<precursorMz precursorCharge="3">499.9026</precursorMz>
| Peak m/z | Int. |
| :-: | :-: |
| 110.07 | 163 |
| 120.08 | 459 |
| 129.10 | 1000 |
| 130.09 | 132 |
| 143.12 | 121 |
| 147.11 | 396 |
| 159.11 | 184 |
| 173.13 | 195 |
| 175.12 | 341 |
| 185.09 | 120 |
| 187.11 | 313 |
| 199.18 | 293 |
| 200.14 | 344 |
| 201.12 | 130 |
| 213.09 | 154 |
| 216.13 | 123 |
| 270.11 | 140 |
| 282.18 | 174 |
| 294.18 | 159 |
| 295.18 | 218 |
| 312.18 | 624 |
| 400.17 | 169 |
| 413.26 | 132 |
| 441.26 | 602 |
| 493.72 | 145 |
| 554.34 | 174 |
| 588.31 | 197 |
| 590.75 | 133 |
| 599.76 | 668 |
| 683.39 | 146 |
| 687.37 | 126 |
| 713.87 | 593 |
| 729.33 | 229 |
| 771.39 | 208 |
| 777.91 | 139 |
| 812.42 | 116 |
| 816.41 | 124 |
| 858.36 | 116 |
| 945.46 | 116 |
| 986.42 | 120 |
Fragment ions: immonium H = 110.07, a2 = 159.11, y1 = 175.12, b2 = 187.11, internal PDG = 270.11, b3-H2O = 282.18, y2 = 312.18, y12^3 = 400.17, y10^2 = 493.72, y12-H2O^2 = 590.75, y12^2 = 599.76, y7 = 729.33, y8 = 858.36, y10 = 986.42
Interpretation: VSLPDGAEGSGTDHR
ID confidence: very high
Other contenders: n/a
Modifications: none
Chemical formula: C60H96N20O25
Error: +0.3 ppm
Intensity explained: 35%
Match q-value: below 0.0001
Source protein: Copper-transporting ATPase 2 (ATP7B, P35670)
Taxon: Homo sapiens
Stretches of unproven order: V1-S2, P4-D5, G6-A7, G9-D13

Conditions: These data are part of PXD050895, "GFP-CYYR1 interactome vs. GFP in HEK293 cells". The biological material was derived from Homo sapiens. Sample conditions: strain: HEK293; material: cell lysate; extract: GFP-Trap affinity pull-down. The sample was digested using trypsin. Acquisition: HCD on Q Exactive HF-X.